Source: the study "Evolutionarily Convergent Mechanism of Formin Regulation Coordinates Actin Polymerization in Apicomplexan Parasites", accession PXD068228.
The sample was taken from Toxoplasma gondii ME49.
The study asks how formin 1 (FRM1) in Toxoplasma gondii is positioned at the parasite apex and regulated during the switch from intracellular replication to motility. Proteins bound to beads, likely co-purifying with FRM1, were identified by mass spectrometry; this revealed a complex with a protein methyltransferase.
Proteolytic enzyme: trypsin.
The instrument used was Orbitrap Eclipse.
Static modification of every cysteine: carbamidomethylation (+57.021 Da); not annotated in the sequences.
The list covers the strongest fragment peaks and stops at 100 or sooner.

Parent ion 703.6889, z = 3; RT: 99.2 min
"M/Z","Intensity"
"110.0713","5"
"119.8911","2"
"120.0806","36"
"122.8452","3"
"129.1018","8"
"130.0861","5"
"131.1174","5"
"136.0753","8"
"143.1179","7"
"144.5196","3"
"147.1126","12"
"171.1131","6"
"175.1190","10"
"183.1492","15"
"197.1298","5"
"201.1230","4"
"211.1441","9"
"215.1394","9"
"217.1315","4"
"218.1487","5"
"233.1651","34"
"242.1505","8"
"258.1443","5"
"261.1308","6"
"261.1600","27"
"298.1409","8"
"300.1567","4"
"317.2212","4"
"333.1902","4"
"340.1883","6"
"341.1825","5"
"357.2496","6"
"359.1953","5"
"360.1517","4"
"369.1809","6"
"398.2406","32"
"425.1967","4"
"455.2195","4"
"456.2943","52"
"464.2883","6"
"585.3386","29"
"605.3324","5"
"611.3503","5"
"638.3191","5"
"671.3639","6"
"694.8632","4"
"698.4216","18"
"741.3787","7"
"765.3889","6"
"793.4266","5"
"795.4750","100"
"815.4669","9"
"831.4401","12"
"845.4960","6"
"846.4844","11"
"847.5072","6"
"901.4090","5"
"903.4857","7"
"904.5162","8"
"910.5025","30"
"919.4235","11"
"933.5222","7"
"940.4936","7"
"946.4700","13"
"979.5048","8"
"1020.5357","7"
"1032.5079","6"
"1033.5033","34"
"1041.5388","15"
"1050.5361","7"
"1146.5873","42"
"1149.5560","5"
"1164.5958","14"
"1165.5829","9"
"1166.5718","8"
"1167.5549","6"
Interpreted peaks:
mz,ion
120.08,immonium F
175.12,y1
258.14,b3
340.19,int. PLE
341.18,b4-18
359.20,b4
398.24,y7^2
456.29,y4
585.34,y5
698.42,y6
795.48,y7
910.50,y8
1041.54,y9
Peptide matches:
  SGLTFSSTSSLMDPLEPIAR: 0.90
Mods: none
Elemental formula: C91H149N23O32S
Calculated monoisotopic mass: 2108.0460 Da
Bond coverage: 9 of 19
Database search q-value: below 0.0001
From protein: Peptidase, M28 family protein (TGME49_225850, S8F0T7)
Residues: 1437-1456
Order taken from the database: S1-L3, F5-L11, P17-A19